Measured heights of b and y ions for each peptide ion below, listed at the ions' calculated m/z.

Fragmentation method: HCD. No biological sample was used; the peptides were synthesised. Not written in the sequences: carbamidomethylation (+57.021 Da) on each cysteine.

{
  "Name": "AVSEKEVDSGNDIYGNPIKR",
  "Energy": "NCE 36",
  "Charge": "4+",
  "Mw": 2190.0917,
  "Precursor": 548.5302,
  "mz_array": [171.1128, 175.1190, 257.1790, 258.1448, 303.2139, 314.2005, 342.7112, 387.1874, 416.2980, 424.2429, 480.7849, 513.3508, 538.2984, 595.3198, 602.3111, 623.8306, 627.3937, 644.3250, 645.3253, 674.3360, 684.4152, 724.8600, 743.3934, 774.3943, 838.9156, 847.4785, 902.9630, 960.5625, 1075.5895, 1189.6324],
  "intensity_array": [35, 27, 11, 7, 7, 2, 7, 2, 4, 27, 9, 45, 6, 2, 5, 6, 13, 9, 3, 2, 78, 9, 4, 6, 7, 100, 4, 10, 6, 2],
  "annotation": ["b2", "y1", "y4^2+", "b3", "y2", "y5^2+", "y6^2+", "b4", "y3", "y7^2+", "y8^2+", "y4", "y9^2+", "y10^2+", "y16^3+", "y11^2+", "y5", "b6", "y17^3+", "y18^3+", "y6", "y13^2+", "b7", "y14^2+", "y15^2+", "y7", "y16^2+", "y8", "y9", "y10"]
}

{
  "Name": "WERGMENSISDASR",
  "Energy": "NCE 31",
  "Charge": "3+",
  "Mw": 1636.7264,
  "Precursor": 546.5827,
  "mz_array": [175.1190, 262.1510, 268.1272, 333.1881, 395.1711, 448.2150, 452.1925, 495.7085, 529.2518, 535.2471, 595.7666, 648.3311, 660.2922, 661.8095, 726.3308, 735.3632, 789.3348, 849.4061, 903.3777, 990.4098],
  "intensity_array": [3, 2, 1, 21, 2, 12, 3, 7, 5, 100, 1, 15, 4, 2, 4, 9, 13, 2, 9, 23],
  "annotation": ["y1", "y2", "y5^2+", "y3", "b6^2+", "y4", "b7^2+", "b8^2+", "b4", "y5", "b10^2+", "y6", "b5", "y12^2+", "y13^2+", "y7", "b6", "y8", "b7", "b8"]
}

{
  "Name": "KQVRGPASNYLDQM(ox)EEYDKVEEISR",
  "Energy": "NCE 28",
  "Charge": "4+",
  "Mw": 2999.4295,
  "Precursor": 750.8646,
  "mz_array": [175.1190, 262.1510, 375.2350, 412.7405, 430.7455, 469.7620, 488.2589, 504.2776, 551.2936, 569.7906, 607.8356, 633.3203, 633.9595, 634.3119, 665.3491, 698.8332, 729.3784, 732.3887, 772.3509, 802.8961, 836.3802, 860.4836, 867.4174, 893.8936, 915.4326, 931.9387, 938.5167, 950.4357, 958.1188, 975.5106, 1031.9673, 1070.9839, 1101.5800, 1138.5739],
  "intensity_array": [15, 8, 15, 8, 23, 46, 8, 23, 77, 23, 46, 46, 8, 31, 46, 15, 31, 46, 31, 15, 31, 15, 8, 100, 23, 15, 15, 54, 46, 15, 23, 8, 8, 15],
  "annotation": ["y1", "y2", "y3", "b8^2+", "y7^2+", "b9^2+", "y8^2+", "y4", "b10^2+", "y9^2+", "b11^2+", "y5", "y15^3+", "y10^2+", "b12^2+", "y11^2+", "b13^2+", "y6", "y12^2+", "b14^2+", "y13^2+", "y7", "b15^2+", "y14^2+", "y23^3+", "b16^2+", "b9", "y15^2+", "y24^3+", "y8", "y16^2+", "b18^2+", "b10", "y9"]
}

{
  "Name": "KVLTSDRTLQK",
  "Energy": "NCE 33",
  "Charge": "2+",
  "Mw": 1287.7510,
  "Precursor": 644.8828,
  "mz_array": [147.1128, 228.1707, 275.1714, 341.2547, 388.2554, 474.7591, 531.3011, 571.8300, 580.8353, 644.3614, 760.4312, 847.4632, 948.5109, 1014.5942, 1061.5950, 1142.6528, 1160.6633],
  "intensity_array": [8, 10, 4, 9, 2, 2, 16, 11, 16, 5, 5, 22, 57, 10, 100, 10, 35],
  "annotation": ["y1", "b2", "y2", "b3", "y3", "y8^2+", "y9^2+", "b10^2+", "y10^2+", "b6", "y6", "y7", "y8", "b9", "y9", "b10", "y10"]
}

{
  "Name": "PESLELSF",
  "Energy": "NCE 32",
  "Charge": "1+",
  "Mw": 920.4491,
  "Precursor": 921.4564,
  "mz_array": [166.0863, 227.1026, 253.1183, 314.1347, 427.2187, 556.2613, 669.3454, 756.3774],
  "intensity_array": [5, 59, 6, 100, 31, 78, 30, 9],
  "annotation": ["y1", "b2", "y2", "b3", "b4", "b5", "b6", "b7"]
}

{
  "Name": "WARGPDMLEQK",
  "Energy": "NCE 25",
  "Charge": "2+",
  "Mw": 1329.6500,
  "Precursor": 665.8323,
  "mz_array": [147.1128, 258.1237, 275.1714, 404.2140, 407.6869, 414.2248, 464.2289, 517.2980, 528.7502, 572.7926, 592.7795, 648.3385, 683.3260, 814.3665, 917.4397, 927.4506, 1056.4932, 1073.5408, 1184.5518],
  "intensity_array": [44, 4, 59, 12, 3, 14, 8, 9, 18, 5, 22, 64, 71, 20, 12, 36, 100, 3, 36],
  "annotation": ["y1", "b2", "y2", "y3", "b7^2+", "b3", "b8^2+", "y4", "b9^2+", "y10^2+", "b10^2+", "y5", "b6", "b7", "y8", "b8", "b9", "y9", "b10"]
}

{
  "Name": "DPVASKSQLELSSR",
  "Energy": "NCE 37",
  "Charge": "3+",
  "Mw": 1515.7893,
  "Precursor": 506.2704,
  "mz_array": [175.1190, 213.0870, 262.1510, 312.1554, 349.1830, 383.1925, 462.2671, 470.2245, 524.2933, 567.8093, 591.3097, 603.3279, 628.3301, 652.8621, 685.3515, 704.3937, 813.4101, 832.4523, 919.4843, 1047.5793, 1134.6113],
  "intensity_array": [35, 42, 6, 16, 33, 6, 50, 5, 24, 11, 59, 15, 3, 10, 14, 45, 5, 25, 100, 7, 10],
  "annotation": ["y1", "b2", "y2", "b3", "y3", "b4", "y4", "b5", "y9^2+", "y10^2+", "y5", "y11^2+", "b12^2+", "y12^2+", "b7", "y6", "b8", "y7", "y8", "y9", "y10"]
}